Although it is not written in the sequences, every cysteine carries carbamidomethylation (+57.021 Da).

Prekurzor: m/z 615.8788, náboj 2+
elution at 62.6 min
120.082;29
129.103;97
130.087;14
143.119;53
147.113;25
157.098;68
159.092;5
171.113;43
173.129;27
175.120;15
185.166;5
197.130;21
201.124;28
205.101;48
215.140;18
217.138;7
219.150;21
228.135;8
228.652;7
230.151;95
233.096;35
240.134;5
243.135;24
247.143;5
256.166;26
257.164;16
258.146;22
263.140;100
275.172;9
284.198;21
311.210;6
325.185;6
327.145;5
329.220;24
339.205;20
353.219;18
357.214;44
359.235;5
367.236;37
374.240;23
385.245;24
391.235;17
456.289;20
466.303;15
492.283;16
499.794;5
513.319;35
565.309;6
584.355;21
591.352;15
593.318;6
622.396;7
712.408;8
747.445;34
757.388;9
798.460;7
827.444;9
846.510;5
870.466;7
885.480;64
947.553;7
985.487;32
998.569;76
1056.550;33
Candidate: GILTVGVVTKPF - very strong, 99%
Theoretical neutral mass: 1229.7384 Da; Mass error: +3.8 ppm; Intensity explained: 35%; Cleavages seen: 8 of 11; Protein: Cell division protein FtsZ (ftsZ, Q57C84); Position in protein: 128-139; Observed mass: 1229.743 Da; Order not fixed by the main ion series: G1-I2, G6-V7, P11-F12
Ion assignments:
120.082,immonium F
143.119,a2
171.113,b2
240.134,TVG-H2O internal
256.166,VGV internal
258.146,TVG internal
263.140,y2
284.198,b3
311.210,VTK-H2O internal
329.220,VTK internal
357.214,TVGV internal
367.236,b4-H2O
385.245,b4
391.235,y3
466.303,b5-H2O
492.283,y4
591.352,y5
622.396,b7-H2O
747.445,y7
846.510,y8
947.553,y9

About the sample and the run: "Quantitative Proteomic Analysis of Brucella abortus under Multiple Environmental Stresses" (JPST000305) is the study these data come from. The sample originates from Brucella abortus. Sample details: strain: 104-M; material: cells. Proteins were cut into peptides with trypsin. Run on Q Exactive.